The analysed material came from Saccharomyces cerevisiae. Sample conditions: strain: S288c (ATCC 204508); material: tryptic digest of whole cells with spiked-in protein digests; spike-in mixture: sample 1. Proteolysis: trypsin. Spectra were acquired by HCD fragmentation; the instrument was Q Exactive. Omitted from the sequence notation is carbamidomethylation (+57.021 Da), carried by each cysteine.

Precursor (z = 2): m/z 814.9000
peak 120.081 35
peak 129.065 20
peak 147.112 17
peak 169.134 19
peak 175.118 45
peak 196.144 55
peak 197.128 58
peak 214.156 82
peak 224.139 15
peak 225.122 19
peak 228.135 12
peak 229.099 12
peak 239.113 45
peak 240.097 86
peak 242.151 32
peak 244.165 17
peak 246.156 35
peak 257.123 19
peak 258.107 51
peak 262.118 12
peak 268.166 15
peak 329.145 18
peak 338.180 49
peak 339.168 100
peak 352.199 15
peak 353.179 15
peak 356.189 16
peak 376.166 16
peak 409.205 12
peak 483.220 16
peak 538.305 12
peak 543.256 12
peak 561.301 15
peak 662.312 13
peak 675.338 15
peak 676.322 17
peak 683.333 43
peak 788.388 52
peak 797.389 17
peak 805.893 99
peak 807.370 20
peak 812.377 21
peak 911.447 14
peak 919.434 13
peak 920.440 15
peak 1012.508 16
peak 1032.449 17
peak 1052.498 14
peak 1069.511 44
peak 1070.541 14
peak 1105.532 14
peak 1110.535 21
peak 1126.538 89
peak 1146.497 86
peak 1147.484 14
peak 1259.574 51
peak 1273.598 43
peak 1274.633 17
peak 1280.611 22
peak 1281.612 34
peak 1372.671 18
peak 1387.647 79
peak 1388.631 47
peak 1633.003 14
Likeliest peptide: QQIINEDYSSYLR
How sure: secure, 99%
Modifications: none | Chemical formula: C71H109N19O25 | Monoisotopic mass: 1627.7842 Da | Precursor error: +0.8 ppm | Matched intensity: 28% | Bond coverage: 6 of 12 | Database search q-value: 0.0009 | Protein match: Aminodeoxychorismate lyase (ABZ2, Q03266) | Precursor neutral mass: 1627.785 Da | Stretches of unproven order: E6-D7, Y8-L12
Assigned peaks:
y1: 175.118
b2-18: 239.113
b2-17: 240.097
b2: 257.123
b3-18: 352.199
b3-17: 353.179
y6: 788.388
parent-18^2+: 805.893
y8: 1032.449
y9: 1146.497
y10: 1259.574
y11: 1372.671